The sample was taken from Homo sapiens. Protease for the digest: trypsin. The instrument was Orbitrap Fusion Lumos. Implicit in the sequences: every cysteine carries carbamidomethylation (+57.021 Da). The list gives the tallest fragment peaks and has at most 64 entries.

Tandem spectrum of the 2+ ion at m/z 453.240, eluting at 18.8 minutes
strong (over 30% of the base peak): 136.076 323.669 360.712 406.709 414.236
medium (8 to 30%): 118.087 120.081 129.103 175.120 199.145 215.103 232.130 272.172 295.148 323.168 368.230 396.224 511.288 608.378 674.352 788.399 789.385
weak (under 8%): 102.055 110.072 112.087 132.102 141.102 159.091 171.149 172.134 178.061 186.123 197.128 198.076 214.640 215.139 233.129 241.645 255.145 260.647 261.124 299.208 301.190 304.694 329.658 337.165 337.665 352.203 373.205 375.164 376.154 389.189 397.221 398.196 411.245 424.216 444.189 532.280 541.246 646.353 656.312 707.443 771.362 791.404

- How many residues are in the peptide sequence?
  Residues: 8.

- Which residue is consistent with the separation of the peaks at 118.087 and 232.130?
  The residue matching the gap of 114.043 is asparagine (N), residue mass 114.043.

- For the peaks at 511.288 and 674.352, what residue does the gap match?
  A difference of 163.064 is observed; it matches tyrosine (Y), residue mass 163.063.

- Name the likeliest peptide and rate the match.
  KGLDPYNV (confident)

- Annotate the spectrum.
  136.076 Y immonium; 414.236 b(4); 674.352 b(6); 396.224 b(4)-H2O; 511.288 b(5); 118.087 y(1); 232.130 y(2); 788.399 b(7); 215.103 y(2)-NH3; 771.362 b(7)-NH3; 299.208 b(3); 646.353 a(6); 376.154 int DPY; 186.123 b(2); 375.164 int PYN

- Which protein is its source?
  Cytochrome c oxidase subunit 5B, mitochondrial (COX5B, P10606), residues 57 to 64.

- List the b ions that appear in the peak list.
  b2, b3, b4, b5, b6 and b7.